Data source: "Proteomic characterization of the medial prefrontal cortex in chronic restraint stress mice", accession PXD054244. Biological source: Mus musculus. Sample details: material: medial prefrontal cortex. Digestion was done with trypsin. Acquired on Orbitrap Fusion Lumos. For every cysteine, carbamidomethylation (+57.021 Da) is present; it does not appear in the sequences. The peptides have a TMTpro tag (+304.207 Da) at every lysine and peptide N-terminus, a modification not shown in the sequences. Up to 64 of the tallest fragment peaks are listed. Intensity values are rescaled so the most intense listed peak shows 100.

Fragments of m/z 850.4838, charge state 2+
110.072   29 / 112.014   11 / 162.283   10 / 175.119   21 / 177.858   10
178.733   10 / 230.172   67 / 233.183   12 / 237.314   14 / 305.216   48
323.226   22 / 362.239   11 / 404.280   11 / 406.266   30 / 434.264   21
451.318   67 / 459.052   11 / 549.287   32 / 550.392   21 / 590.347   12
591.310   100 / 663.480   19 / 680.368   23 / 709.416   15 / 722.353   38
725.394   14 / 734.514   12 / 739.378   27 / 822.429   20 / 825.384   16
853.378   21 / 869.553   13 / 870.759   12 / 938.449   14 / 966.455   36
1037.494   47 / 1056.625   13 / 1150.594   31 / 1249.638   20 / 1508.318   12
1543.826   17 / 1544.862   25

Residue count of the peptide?
Residue count: 10.

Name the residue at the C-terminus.
K = lysine.

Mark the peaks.
305.216 [whole tag], 406.266 [a1], 434.264 [b1], 451.318 [y1], 549.287 [b2], 550.392 [y2], 663.480 [y3], 734.514 [y4], 853.378 [b5], 966.455 [b6], 1037.494 [b7], 1150.594 [b8], 1249.638 [b9]

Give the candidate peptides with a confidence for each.
EDGSCLALVK (99%)

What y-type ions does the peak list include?
y1, y2, y3 and y4.

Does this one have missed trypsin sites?
Missed sites: 0.

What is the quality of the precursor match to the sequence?
The error is +3.5 ppm, given a calculated m/z of 850.4809.

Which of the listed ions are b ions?
b1, b2, b5, b6, b7, b8 and b9.